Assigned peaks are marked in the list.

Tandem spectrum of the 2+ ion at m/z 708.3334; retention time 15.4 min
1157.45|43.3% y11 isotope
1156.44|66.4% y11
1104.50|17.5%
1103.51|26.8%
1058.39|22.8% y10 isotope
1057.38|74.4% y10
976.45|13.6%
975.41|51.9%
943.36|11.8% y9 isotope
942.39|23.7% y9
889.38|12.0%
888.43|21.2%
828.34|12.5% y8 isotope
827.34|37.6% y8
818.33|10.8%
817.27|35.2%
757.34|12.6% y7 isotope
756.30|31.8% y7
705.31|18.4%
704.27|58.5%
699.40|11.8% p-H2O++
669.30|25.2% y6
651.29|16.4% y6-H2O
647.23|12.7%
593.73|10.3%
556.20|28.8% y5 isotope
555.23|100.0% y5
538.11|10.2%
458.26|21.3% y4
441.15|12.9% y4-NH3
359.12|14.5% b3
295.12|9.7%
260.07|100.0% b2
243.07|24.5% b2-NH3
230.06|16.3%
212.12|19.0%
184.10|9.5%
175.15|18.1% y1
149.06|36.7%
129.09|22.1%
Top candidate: MQVDDASNPPSVR
P(correct): 99%
Formula: C57H94N18O22S; Calculated mass: 1414.6511 Da; Precursor error: +0.8 ppm; Intensity explained: 63%; Backbone bonds with an ion: 9 of 12; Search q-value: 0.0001; Source protein: E3 ubiquitin-protein ligase RING1 (Sce, Q9VB08); Order taken from the database: M1-Q2, P10-V12

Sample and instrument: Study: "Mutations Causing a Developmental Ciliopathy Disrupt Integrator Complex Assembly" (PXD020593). Species in the dataset: Drosophila melanogaster and Homo sapiens. Sample details: strain: S2. The digestion used trypsin. Run on Orbitrap Fusion. Expect fragment mass errors of up to 0.5 m/z.